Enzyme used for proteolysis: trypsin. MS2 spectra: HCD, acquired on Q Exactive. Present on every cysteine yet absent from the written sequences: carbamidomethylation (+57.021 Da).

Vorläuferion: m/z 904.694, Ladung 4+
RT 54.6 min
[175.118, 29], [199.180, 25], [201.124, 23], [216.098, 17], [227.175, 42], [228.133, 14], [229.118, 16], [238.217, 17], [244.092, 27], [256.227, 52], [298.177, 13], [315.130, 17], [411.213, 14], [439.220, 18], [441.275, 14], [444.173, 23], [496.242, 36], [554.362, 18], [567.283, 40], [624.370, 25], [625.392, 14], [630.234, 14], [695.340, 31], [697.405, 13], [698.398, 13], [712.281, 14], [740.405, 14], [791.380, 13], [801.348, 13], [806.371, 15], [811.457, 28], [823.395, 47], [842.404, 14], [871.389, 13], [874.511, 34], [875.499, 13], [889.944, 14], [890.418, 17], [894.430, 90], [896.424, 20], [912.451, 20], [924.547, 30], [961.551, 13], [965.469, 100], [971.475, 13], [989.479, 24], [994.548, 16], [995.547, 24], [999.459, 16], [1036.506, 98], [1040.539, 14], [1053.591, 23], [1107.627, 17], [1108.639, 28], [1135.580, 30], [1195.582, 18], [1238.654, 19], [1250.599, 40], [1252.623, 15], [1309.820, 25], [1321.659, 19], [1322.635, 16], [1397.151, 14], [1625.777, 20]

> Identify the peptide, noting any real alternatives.
ILLDVADALEANEEEILAENEADVAAAQQAGYEK (prob. 99%)

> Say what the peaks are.
199.180	a2
201.124	int. LD-CO
216.098	int. NE-CO
227.175	b2
229.118	int. LD
244.092	int. NE
315.130	int. EAN
439.220	y3
444.173	int. EANE
496.242	y4
554.362	b5
567.283	y5
625.392	b6
695.340	y6
740.405	b7
806.371	y7-NH3
811.457	b8
823.395	y7
894.430	y8
924.547	b9
965.469	y9
1036.506	y10
1053.591	b10
1135.580	y11
1238.654	b12
1250.599	y12
1321.659	y13
1625.777	b15

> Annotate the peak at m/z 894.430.
It is y8 at m/z 894.430: the last 8 residues (AQQAGYEK), charge 1+.

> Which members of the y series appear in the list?
y3, y4, y5, y6, y7, y8, y9, y10, y11, y12 and y13.

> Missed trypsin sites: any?
Count: 0.

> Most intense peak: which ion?
That peak, m/z 965.469, is y9: the last 9 residues (AAQQAGYEK), charge 1+.